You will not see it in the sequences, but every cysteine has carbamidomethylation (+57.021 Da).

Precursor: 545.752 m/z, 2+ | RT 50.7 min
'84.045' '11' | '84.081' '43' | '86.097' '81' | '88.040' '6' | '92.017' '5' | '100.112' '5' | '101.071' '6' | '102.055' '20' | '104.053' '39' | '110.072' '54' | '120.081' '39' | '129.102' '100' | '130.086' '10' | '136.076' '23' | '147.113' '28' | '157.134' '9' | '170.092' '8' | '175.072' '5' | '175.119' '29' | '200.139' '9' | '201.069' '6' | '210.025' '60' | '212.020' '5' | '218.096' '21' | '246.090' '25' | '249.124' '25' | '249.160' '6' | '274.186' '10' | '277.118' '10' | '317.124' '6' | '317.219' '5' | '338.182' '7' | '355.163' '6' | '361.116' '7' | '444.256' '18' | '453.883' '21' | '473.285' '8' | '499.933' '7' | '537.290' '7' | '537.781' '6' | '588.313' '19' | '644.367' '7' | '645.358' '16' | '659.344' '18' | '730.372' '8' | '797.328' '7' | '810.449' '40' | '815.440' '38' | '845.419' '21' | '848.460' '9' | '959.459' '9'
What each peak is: Q-NH3 immonium = 84.045, L/I immonium = 86.097, D immonium = 88.040, Q immonium = 101.071, M immonium = 104.053, y1 = 175.119, a2 = 218.096, b2 = 246.090, b3 = 361.116, y4 = 473.285, y5 = 588.313, y6 = 659.344, y7 = 730.372, y8 = 845.419, y9 = 959.459
Candidates, best first:
1. MNDAADQLGR: 99%
Mods: none; Chemical formula: C42H71N15O17S; Theoretical neutral mass: 1089.4873 Da; Intensity explained: 31%; Cleavages seen: 7 of 9; Source protein: Short stop, isoform H (shot, A1Z9J3); Precursor neutral mass: 1089.489 Da

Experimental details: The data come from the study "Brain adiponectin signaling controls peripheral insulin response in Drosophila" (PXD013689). Source species: Drosophila melanogaster. Sample details: material: whole larvae lysate; extract: anti-Myc immunoprecipitation. Proteolytic enzyme: trypsin. The instrument in this experiment was Q Exactive.